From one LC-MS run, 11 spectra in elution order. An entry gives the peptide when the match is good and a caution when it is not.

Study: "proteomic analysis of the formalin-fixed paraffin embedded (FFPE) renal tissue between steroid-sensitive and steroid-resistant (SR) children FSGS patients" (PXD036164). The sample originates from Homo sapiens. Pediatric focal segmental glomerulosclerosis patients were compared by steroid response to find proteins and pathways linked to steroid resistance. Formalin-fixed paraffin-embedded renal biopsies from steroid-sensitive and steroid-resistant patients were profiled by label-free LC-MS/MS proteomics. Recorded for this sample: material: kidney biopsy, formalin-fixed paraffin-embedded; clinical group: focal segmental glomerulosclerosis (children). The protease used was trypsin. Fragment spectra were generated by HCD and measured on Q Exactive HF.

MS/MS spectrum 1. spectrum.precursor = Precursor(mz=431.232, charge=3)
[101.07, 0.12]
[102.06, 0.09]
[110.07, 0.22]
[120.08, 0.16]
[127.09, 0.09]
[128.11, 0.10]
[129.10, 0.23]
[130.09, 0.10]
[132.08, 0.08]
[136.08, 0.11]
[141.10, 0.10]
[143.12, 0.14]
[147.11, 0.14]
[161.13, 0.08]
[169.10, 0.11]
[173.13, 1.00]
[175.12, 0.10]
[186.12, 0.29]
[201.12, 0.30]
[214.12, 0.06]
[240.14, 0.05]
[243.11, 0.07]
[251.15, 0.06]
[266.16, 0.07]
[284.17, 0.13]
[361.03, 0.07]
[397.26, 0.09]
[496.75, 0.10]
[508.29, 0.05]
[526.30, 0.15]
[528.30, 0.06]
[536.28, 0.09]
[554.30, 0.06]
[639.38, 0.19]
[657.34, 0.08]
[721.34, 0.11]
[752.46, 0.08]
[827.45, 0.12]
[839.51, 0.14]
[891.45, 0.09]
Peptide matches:
* TVVTGIE[+14.0157]M[+15.9949]FHK (prob. 90%)
PTMs: methylation on E7 and oxidation on M8; Explained intensity: 52%; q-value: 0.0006
Peak annotations: 110.07 is H immonium | 120.08 is F immonium | 129.10 is y1-H2O | 130.09 is y1-NH3 | 147.11 is y1 | 173.13 is a2 | 201.12 is b2 | 266.16 is y2-H2O | 284.17 is y2 | 496.75 is y8++ | 657.34 is y5-CH4SO | 721.34 is y5 | 827.45 is y7-CH4SO | 891.45 is y7

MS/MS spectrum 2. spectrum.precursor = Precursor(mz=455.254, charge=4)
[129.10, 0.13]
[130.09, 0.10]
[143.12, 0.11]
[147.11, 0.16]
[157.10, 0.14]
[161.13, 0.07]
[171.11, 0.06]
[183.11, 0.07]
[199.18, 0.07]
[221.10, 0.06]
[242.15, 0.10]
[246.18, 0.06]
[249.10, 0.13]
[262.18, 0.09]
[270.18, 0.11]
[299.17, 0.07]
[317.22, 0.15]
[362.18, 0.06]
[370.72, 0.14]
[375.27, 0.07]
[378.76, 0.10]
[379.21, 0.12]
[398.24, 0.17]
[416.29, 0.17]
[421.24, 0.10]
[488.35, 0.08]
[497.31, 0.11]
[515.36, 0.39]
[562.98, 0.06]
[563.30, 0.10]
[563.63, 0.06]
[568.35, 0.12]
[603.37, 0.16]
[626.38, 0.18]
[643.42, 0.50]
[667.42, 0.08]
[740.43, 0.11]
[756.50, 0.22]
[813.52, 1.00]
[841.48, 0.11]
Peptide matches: unassigned

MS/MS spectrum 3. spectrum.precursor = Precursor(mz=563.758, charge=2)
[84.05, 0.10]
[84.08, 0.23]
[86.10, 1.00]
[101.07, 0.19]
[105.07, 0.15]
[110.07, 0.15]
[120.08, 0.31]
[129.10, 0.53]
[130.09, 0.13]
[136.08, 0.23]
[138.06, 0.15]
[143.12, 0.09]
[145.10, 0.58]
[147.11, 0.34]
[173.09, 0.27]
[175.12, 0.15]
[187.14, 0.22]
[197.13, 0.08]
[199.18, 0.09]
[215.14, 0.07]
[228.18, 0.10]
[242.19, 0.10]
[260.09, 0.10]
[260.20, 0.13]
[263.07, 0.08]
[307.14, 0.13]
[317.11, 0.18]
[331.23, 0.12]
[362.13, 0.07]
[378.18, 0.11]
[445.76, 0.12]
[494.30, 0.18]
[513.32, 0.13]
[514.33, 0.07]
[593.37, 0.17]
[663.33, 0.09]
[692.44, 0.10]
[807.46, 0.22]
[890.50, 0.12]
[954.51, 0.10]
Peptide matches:
* [+27.9949]-SSGGFVWAC[+57.0215]K (prob. 90%)
PTMs: formylation on the N-terminus and carbamidomethylation on C9; Explained intensity: 29%; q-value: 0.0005
Peak annotations: 84.08 is K-NH3 immonium | 120.08 is F immonium | 129.10 is y1-H2O | 130.09 is y1-NH3 | 147.11 is y1 | 260.09 is b3 | 307.14 is y2 | 317.11 is b4 | 378.18 is y3 | 663.33 is y5

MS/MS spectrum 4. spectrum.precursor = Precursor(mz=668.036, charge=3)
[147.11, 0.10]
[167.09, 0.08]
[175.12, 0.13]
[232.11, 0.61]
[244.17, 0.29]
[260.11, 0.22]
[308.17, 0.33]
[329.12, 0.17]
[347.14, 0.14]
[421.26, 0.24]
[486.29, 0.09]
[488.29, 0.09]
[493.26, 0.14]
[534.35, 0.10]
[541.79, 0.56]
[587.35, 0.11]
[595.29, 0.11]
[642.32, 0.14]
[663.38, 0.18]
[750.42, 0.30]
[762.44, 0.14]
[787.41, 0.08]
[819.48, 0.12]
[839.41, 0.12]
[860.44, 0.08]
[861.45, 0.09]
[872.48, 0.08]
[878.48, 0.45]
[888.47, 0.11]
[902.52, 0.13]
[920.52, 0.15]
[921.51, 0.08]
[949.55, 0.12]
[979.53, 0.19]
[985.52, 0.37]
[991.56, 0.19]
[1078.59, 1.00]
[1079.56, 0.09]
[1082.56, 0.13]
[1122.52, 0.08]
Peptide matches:
* LH[+57.0215]IIEVGTPPTGNQPFPK (prob. 55%)
* [+57.0215]-LHIIEVGTPPTGNQPFPK (prob. 15%)
Peak annotations under the best match: 147.11 is y1 | 244.17 is y2 | 308.17 is b2 | 421.26 is b3 | 488.29 is y4 | 493.26 is y9++ | 541.79 is y10++ | 595.29 is int. PPTGNQ | 663.38 is b5 | 762.44 is b6 | 787.41 is y7 | 819.48 is b7 | 888.47 is y8 | 902.52 is b8-H2O | 920.52 is b8 | 985.52 is y9 | 1082.56 is y10

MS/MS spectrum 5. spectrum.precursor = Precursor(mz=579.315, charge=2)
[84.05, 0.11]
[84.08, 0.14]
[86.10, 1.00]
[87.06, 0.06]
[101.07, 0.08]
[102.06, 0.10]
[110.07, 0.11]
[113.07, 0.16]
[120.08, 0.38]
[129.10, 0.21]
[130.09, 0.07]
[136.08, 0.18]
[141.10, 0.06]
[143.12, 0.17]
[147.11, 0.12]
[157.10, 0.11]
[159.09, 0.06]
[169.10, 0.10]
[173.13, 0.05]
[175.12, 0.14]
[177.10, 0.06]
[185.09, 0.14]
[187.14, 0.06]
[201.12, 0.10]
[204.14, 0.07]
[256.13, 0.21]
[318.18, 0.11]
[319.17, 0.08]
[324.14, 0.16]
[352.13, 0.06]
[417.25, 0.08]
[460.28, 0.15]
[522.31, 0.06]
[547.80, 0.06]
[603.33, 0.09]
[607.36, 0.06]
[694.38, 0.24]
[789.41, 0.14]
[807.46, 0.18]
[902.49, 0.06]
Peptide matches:
* SPALWWVNGK (prob. 99%)
PTMs: none; Explained intensity: 51%; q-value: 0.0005
Peak annotations: 84.08 is K-NH3 immonium | 86.10 is L/I immonium | 87.06 is N immonium | 129.10 is y1-H2O | 130.09 is y1-NH3 | 141.10 is int. PA-CO | 147.11 is y1 | 157.10 is a2 | 159.09 is W immonium | 169.10 is int. PA | 185.09 is b2 | 204.14 is y2 | 256.13 is b3 | 318.18 is y3 | 417.25 is y4 | 603.33 is y5 | 789.41 is y6 | 902.49 is y7

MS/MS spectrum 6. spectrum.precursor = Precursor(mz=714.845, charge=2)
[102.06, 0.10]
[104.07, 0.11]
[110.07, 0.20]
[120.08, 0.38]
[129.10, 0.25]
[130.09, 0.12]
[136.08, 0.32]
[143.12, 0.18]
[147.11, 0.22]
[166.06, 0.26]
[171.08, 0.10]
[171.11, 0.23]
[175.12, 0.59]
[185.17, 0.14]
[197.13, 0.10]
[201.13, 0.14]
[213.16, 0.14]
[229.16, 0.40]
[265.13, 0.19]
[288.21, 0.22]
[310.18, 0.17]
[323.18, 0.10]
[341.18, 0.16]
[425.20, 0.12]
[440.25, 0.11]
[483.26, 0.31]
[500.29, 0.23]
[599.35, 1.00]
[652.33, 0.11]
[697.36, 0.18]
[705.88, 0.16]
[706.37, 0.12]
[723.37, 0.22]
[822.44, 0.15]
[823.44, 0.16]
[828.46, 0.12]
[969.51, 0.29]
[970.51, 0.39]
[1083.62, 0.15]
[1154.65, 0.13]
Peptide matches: unknown

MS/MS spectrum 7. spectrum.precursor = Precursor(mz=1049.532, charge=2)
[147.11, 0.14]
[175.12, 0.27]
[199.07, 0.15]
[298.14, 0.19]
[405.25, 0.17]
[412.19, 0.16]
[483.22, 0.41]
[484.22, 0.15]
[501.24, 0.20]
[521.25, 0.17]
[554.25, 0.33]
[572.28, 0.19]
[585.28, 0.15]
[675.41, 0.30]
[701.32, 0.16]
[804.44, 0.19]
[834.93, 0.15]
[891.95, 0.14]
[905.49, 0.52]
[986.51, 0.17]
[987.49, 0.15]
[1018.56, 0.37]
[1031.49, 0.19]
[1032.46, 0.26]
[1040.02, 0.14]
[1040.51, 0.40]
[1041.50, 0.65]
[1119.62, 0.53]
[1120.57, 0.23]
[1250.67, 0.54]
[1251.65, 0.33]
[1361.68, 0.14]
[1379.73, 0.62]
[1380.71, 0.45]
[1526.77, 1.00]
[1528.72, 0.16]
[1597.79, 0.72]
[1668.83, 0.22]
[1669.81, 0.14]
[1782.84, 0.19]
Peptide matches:
* ESVNAAFEMTLTEGSK[+14.0157]LEK (prob. 60%)
* ESVNAAFEMTLTEGSKLE[+14.0157]K (prob. 25%)
Peak annotations under the best match: 147.11 is y1 | 199.07 is b2-H2O | 298.14 is b3-H2O | 483.22 is b5-H2O | 501.24 is b5 | 554.25 is b6-H2O | 572.28 is b6 | 675.41 is y6 | 701.32 is b7-H2O | 804.44 is y7 | 834.93 is y15++ | 891.95 is y16++ | 905.49 is y8 | 1018.56 is y9 | 1040.51 is prec-H2O++ | 1119.62 is y10 | 1250.67 is y11 | 1361.68 is y12-H2O | 1379.73 is y12 | 1526.77 is y13 | 1597.79 is y14 | 1668.83 is y15

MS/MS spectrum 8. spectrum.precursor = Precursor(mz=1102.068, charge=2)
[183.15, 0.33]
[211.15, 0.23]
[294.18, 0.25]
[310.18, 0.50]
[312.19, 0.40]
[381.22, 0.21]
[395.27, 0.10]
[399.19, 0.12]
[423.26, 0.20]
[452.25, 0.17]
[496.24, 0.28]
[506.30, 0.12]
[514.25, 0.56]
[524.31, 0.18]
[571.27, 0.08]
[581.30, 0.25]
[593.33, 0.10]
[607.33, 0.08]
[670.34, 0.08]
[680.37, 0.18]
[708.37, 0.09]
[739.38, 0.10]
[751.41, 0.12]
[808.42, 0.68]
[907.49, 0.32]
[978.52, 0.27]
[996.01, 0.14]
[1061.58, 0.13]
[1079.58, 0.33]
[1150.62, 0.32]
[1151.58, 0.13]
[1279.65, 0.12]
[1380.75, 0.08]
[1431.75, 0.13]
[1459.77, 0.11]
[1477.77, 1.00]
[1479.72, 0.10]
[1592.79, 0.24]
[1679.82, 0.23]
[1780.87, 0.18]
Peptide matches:
* [+27.9949]-LAPITSDPTEATAVGAVEASFK (prob. 85%)
PTMs: formylation on the N-terminus; Explained intensity: 90%; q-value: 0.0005
Peak annotations: 183.15 is int. PI-CO | 211.15 is int. PI | 294.18 is y2 | 310.18 is b3 | 312.19 is int. PIT | 381.22 is y3 | 395.27 is a4 | 399.19 is int. PTEA | 423.26 is b4 | 452.25 is y4 | 506.30 is b5-H2O | 514.25 is int. PITSD | 524.31 is b5 | 571.27 is int. PTEATA | 581.30 is y5 | 593.33 is b6-H2O | 680.37 is y6 | 708.37 is b7-H2O | 739.38 is y15++ | 751.41 is y7 | 808.42 is y8 | 907.49 is y9 | 978.52 is y10 | 996.01 is y20++ | 1061.58 is y11-H2O | 1079.58 is y11 | 1150.62 is y12 | 1279.65 is y13 | 1459.77 is y15-H2O | 1477.77 is y15 | 1592.79 is y16 | 1679.82 is y17 | 1780.87 is y18

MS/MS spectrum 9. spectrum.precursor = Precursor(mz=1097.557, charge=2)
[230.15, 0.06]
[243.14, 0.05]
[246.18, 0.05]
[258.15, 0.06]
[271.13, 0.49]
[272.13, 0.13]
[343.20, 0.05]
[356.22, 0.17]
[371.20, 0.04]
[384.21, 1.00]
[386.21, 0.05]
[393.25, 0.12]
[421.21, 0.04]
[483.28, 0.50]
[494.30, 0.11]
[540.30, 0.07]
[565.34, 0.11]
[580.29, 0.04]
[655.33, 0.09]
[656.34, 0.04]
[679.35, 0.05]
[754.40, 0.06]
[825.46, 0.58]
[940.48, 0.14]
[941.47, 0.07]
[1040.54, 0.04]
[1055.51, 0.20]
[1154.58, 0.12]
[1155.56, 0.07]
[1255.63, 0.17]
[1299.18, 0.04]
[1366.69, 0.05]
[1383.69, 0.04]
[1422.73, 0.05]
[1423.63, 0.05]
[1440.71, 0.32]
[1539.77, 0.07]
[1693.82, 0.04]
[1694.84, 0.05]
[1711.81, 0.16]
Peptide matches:
* [+27.9949]-EILVGDVGQTVDDPYATFVK (prob. 90%)
PTMs: formylation on the N-terminus; Explained intensity: 86%; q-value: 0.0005
Peak annotations: 243.14 is a2 | 246.18 is y2 | 271.13 is b2 | 272.13 is int. VGD | 356.22 is a3 | 384.21 is b3 | 393.25 is y3 | 483.28 is b4 | 494.30 is y4 | 565.34 is y5 | 655.33 is b6 | 679.35 is int. PYATFV | 754.40 is b7 | 825.46 is y7 | 940.48 is y8 | 1040.54 is b10 | 1055.51 is y9 | 1154.58 is y10 | 1255.63 is y11 | 1383.69 is y12 | 1440.71 is y13 | 1539.77 is y14 | 1693.82 is y16-H2O | 1711.81 is y16

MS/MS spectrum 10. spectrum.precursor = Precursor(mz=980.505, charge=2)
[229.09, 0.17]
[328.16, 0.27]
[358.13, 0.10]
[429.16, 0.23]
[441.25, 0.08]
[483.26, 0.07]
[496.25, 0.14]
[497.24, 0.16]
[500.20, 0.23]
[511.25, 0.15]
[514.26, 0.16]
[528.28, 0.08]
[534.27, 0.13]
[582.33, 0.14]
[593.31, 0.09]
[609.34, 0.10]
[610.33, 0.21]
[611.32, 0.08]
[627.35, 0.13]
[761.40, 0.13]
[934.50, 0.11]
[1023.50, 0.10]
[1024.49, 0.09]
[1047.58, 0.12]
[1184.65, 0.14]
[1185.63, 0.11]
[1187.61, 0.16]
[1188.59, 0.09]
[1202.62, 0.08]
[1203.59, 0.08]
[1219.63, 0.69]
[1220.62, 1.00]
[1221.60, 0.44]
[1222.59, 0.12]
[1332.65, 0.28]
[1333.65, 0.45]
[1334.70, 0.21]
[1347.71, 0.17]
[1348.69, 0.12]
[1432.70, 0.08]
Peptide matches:
* [+27.9949]-EAEAAIYHLQLFEELR (prob. 40%)
Peak annotations: 358.13 is b3 | 429.16 is b4 | 500.20 is b5 | 528.28 is y4-H2O | 934.50 is y7 | 1047.58 is y8 | 1184.65 is y9 | 1347.71 is y10

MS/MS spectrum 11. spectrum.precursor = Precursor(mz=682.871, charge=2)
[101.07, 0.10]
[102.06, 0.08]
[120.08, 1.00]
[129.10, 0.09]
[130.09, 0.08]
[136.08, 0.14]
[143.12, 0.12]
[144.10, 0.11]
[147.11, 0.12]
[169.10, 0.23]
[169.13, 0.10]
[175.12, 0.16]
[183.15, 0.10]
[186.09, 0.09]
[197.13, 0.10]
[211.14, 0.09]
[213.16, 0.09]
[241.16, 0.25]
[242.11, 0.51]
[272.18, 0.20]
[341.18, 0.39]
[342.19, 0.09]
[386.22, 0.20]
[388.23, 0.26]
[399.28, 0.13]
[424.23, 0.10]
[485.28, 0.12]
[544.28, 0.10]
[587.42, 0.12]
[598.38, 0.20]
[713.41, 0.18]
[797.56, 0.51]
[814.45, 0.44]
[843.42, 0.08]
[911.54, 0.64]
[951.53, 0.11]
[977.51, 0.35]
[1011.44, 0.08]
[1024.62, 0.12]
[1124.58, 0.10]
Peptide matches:
* [+27.9949]-VLFYTDLVNPR (prob. 85%)
PTMs: formylation on the N-terminus; Explained intensity: 45%; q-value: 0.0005
Peak annotations: 120.08 is F immonium | 136.08 is Y immonium | 175.12 is y1 | 213.16 is a2 | 241.16 is b2 | 272.18 is y2 | 386.22 is y3 | 388.23 is b3 | 485.28 is y4 | 598.38 is y5 | 713.41 is y6 | 814.45 is y7 | 977.51 is y8 | 1124.58 is y9